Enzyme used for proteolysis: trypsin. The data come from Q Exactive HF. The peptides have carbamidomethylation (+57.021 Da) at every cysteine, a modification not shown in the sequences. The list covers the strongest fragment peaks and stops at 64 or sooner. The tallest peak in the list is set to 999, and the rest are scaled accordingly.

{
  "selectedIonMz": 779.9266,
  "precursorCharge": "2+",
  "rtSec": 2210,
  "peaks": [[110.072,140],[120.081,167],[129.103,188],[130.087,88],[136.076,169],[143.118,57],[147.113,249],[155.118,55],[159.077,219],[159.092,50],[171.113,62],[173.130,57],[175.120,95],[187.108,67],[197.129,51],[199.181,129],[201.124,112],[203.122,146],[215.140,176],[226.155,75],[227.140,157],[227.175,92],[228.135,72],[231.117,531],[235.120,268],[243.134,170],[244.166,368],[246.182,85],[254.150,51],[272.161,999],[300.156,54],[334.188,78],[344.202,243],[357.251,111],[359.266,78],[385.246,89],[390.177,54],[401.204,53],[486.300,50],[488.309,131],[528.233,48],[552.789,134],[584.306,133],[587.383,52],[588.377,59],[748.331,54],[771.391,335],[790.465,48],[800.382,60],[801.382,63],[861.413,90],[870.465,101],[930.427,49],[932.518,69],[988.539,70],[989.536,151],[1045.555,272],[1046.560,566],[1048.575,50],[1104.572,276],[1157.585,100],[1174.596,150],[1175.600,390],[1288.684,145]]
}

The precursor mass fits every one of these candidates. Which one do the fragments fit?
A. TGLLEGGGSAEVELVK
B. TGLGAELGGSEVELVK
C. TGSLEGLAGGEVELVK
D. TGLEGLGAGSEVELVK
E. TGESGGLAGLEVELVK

Choice A, TGLLEGGGSAEVELVK. Count of matched b and y ions: 11 for A, 7 for B, 6 for C, 9 for D and 6 for E.

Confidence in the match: 99%
Peak identities: 147.113 [y(1) +K] | 246.182 [y(2) +V] | 359.266 [y(3) +L] | 488.309 [y(4) +E] | 587.383 [y(5) +V] | 988.539 [y(10)] | 1045.555 [y(11) +G] | 1174.596 [y(12) +E] | 159.077 [b(2) +TG] | 272.161 [b(3) +L] | 385.246 [b(4) +L] | 129.103 [y(1)-H2O] | 130.087 [y(1)-NH3] | 254.150 [b(3)-H2O] | 244.166 [a(3)] | 357.251 [a(4)] | 300.156 [internal LEG]